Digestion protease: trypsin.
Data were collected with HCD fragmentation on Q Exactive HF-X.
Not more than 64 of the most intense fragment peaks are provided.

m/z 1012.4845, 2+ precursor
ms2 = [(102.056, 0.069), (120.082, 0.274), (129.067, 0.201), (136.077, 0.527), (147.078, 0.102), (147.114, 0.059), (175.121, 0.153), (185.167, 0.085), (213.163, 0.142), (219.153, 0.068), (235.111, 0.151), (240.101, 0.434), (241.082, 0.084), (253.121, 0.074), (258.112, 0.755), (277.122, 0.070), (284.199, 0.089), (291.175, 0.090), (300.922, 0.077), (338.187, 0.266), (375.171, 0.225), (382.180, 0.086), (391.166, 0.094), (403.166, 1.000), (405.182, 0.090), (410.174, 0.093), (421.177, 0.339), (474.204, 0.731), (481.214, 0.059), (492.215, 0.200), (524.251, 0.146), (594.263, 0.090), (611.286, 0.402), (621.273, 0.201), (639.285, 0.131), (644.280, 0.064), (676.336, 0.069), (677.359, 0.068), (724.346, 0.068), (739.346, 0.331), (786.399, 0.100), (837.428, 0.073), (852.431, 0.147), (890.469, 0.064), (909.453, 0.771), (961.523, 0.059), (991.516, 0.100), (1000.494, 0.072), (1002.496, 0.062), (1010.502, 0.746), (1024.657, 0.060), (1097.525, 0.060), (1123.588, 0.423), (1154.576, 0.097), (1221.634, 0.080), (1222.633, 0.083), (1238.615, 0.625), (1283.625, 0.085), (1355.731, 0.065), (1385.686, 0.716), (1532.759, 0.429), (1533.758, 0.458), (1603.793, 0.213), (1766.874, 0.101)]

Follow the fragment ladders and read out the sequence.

The uncharged mass of the precursor at m/z 1012.4845 (2+) is 2022.954 Da.

y-ion series, C-terminus onward, starting at 19.018 (water plus a proton):
y1 175.121: +156.103 = R
y2 338.187: +163.066 = Y
y 524.251: +186.064 = tentatively W, or A + D, or E + G, order unknown
y 611.286: +87.035 = S
y 739.346: +128.060 = Q
y 852.431: +113.085 = L/I
y 909.453: +57.022 = G
y 1010.502: +101.049 = T
y 1123.588: +113.086 = L/I
y 1238.615: +115.027 = D
y 1385.686: +147.071 = F
y 1532.759: +147.073 = F
y 1603.793: +71.034 = A
y 1766.874: +163.081 = Y
Difference between MH+ and the last y ion: 257.09 = tentatively E + Q, order unknown

b ladder from the N-terminus, baseline proton = 1.007:
b2 258.112: +257.105 = tentatively A + W, or E + Q, order unknown
b3 421.177: +163.065 = Y
b4 492.215: +71.038 = A
b5 639.285: +147.070 = F

Combined: <gap 257.105>YAFFDLTGLQS<gap 186.064>YR. These steps give only the mass of each gap. Read L as L or I.

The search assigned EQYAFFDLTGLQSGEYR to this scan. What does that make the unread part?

Gap 257.105 -> EQ (257.101)
Gap 186.064 -> GE (186.064)
Its calculated mass is 2022.932 Da, and the precursor gives 2022.954.

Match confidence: almost certain, 99%
Explained peaks:
102.056 → a1
120.082 → imm(F)
136.077 → imm(Y)
175.121 → y1
235.111 → internal YA
240.101 → b2-H2O
241.082 → b2-NH3
258.112 → b2
338.187 → y2
382.180 → internal YAF
403.166 → b3-H2O
410.174 → internal FFD
421.177 → b3
474.204 → b4-H2O
481.214 → internal AFFD
492.215 → b4
524.251 → y4
594.263 → y5-NH3
611.286 → y5
621.273 → b5-H2O
639.285 → b5
739.346 → y6
852.431 → y7
909.453 → y8
1010.502 → y9
1123.588 → y10
1238.615 → y11
1385.686 → y12
1532.759 → y13
1533.758 → y13 iso1
1603.793 → y14
1766.874 → y15
Looks chimeric with: VLAVDPVYHAQNEAFVEYTTLDDALSR (3+, m/z 1012.85): b2 213.163, b3 284.199, y6 676.336, y8 890.469, y9 991.516, y10 1154.576, y11 1283.625